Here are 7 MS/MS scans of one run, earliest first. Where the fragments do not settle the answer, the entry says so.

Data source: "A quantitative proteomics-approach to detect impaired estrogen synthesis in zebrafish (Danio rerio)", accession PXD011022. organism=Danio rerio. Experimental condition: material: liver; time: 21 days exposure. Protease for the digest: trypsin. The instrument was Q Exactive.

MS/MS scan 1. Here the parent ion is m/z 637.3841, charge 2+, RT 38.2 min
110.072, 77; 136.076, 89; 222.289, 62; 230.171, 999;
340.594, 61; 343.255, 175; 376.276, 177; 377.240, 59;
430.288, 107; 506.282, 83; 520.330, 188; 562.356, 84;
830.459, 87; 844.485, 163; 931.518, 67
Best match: (+229.16)-LSPNAWK(+229.16)
Match probability: 70%
Alternative assignments: none close
Fragment assignments: 376.28 -> y1 +K(+229.16) | 562.36 -> y2 +W | 844.49 -> y5 +PNA | 931.52 -> y6 +S | 343.26 -> b1 +(+229.16)-L | 430.29 -> b2 +S | 230.17 -> whole tag

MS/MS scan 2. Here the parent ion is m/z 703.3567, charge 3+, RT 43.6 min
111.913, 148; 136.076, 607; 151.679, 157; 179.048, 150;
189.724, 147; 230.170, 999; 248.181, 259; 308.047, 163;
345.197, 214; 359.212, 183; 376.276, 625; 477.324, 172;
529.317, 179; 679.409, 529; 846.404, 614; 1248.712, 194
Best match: none found

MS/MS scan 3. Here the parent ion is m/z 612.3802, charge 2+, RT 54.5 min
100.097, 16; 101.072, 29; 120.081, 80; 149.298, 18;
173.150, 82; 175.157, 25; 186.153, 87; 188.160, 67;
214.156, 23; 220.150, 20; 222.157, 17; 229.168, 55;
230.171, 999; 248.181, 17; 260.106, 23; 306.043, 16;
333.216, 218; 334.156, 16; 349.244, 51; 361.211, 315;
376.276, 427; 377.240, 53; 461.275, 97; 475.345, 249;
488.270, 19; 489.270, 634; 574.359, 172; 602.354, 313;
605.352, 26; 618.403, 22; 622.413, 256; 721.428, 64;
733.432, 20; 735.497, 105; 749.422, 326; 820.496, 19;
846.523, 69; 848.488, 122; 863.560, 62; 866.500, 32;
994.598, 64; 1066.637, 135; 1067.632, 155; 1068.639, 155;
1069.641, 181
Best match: unassigned

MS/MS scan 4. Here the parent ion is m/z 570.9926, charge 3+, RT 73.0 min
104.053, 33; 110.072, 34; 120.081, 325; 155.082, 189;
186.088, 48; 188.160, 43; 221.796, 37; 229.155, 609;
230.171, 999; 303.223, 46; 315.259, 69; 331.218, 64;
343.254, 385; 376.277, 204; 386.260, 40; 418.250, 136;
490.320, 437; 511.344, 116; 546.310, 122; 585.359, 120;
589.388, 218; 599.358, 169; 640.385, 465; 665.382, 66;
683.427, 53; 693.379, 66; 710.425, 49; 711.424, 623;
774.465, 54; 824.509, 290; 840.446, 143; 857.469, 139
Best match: not identified
Several fragments fit a peptide of similar m/z: (+229.16)-LPAEALLGQVNK(+229.16) (3+), giving 376.28 -> y1 | 490.32 -> y2 | 511.34 -> b3 | 589.39 -> y3 | 640.39 -> b4 | 711.42 -> b5 | 774.47 -> y5 | 824.51 -> b6

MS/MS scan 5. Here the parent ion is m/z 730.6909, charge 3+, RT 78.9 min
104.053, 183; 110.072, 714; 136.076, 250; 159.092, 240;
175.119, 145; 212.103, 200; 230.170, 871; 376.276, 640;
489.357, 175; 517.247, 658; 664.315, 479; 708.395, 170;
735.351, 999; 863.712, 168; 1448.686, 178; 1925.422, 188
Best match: (+229.16)-DGDFAMEPNYLHIWPR
Match probability: 90%
Alternative assignments: none close
Error: -2.7 ppm
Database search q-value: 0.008
Taxon: Danio rerio
Residues the ladder does not order: D1-D3, M6-L11, H12-P15
Fragment assignments: 175.12 -> y1 +R | 708.40 -> y5 | 517.25 -> b3 +(+229.16)-DGD | 664.32 -> b4 +F | 735.35 -> b5 +A | 212.10 -> internal PN | 104.05 -> immonium M | 110.07 -> immonium H | 136.08 -> immonium Y | 159.09 -> immonium W | 230.17 -> whole tag

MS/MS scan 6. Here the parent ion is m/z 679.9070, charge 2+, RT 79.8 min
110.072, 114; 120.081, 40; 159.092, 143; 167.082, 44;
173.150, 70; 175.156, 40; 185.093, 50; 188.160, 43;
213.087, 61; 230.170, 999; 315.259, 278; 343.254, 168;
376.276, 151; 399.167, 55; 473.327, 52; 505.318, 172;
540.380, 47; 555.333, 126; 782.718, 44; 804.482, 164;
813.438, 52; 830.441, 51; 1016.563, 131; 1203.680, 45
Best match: (+229.16)-LPDWLEK(+229.16)
Match probability: 70%
Alternative assignments: none close
Fragment assignments: 376.28 -> y1 +K(+229.16) | 505.32 -> y2 +E | 804.48 -> y4 +WL | 1016.56 -> y6 +PD | 343.25 -> b1 +(+229.16)-L | 555.33 -> b3 +PD | 315.26 -> a1 | 185.09 -> internal PD-28 | 213.09 -> internal PD | 399.17 -> internal PDW | 159.09 -> immonium W | 230.17 -> whole tag

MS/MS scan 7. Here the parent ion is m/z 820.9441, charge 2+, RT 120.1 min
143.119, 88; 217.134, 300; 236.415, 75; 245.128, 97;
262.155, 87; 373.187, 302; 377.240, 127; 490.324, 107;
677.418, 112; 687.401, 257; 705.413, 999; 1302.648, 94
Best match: none found